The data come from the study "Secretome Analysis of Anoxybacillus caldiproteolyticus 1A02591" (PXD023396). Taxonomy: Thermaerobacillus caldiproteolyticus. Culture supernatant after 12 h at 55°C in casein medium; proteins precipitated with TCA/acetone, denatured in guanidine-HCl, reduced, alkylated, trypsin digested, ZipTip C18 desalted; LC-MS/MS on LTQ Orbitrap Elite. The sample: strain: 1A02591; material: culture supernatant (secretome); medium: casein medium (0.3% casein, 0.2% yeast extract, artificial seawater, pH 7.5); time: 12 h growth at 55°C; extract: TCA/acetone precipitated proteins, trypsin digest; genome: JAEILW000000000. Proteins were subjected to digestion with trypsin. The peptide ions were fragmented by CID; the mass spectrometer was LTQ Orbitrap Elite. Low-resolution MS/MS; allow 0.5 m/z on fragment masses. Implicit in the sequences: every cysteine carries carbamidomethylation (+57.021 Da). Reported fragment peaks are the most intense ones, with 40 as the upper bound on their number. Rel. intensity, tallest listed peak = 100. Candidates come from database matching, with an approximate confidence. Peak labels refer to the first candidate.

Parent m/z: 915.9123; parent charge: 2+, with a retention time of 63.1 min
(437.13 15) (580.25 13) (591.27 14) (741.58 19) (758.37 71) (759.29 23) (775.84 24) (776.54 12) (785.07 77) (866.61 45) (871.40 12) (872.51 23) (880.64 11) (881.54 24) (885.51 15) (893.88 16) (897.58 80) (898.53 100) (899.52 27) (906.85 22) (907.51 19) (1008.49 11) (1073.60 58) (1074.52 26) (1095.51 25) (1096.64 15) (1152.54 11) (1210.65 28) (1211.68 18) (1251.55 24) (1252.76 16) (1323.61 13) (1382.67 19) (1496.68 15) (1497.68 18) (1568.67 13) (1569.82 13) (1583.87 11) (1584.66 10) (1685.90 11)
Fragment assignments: y15++ = 785.07 | b7 = 758.37 | y10 = 1073.60 | y16++ = 866.61 | y11 = 1210.65 | y10 iso1 = 1074.52 | b12 = 1251.55 | b7 iso1 = 759.29 | precursor-H2O++ = 906.85 | b13 = 1382.67 | y14++ = 741.58 | y11 iso1 = 1211.68 | b14 = 1496.68 | y12 = 1323.61 | y15 = 1568.67 | y15 iso1 = 1569.82 | y5 = 580.25 | b11 = 1152.54 | b15 = 1583.87
ID: VYSGTLDSGSYVMNSTK, carrying a sodium ion in place of a proton (+21.982 Da) at an undetermined site (good, 90%)
Source protein: Elongation factor G (fusA, A0A7V9ZAA2)
Protein positions: 329-345
Species: Thermaerobacillus caldiproteolyticus
Precursor neutral mass: 1829.810 Da